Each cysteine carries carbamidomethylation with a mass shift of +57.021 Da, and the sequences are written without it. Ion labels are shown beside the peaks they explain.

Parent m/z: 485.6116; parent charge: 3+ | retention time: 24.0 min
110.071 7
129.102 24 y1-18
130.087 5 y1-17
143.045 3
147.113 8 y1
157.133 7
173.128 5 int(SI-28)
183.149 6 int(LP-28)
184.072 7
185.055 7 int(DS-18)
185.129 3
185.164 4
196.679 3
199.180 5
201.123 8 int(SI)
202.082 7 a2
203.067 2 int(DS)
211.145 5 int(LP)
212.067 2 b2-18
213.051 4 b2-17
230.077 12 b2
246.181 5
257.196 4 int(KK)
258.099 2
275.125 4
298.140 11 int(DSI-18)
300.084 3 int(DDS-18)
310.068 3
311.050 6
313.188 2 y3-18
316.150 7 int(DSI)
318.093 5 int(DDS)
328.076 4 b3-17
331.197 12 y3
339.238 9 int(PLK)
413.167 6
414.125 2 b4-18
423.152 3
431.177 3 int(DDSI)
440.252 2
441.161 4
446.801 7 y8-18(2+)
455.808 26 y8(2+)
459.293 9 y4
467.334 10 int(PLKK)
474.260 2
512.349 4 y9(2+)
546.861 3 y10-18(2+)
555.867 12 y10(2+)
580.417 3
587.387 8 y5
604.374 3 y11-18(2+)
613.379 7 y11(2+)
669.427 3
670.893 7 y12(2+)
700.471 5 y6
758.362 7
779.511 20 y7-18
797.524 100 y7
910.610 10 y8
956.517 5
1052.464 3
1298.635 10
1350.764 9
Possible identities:
1) NDDSILPLKKPSK (0.99)
Modified residues: none
Formula: C64H111N17O21
Monoisotopic mass: 1453.8140 Da
Precursor error: -0.7 ppm
Share of listed intensity explained: 77%
Bonds covered: 11 of 12
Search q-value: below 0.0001
Protein's organism: Sordaria macrospora
Observed mass: 1453.813 Da

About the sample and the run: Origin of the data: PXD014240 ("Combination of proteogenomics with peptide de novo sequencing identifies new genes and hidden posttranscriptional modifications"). Sampled organism(s): Sordaria macrospora. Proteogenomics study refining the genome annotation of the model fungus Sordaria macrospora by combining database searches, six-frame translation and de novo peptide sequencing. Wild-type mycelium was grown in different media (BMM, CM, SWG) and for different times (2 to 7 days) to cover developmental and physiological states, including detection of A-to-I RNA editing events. The sample: strain: R19027 (wild type); genotype: wild type; genome: PRJNA391581; material: mycelium; time: 7 days; medium: BMM liquid medium; method: trypsin digestion, pH 8. Peptides were generated by digestion with trypsin.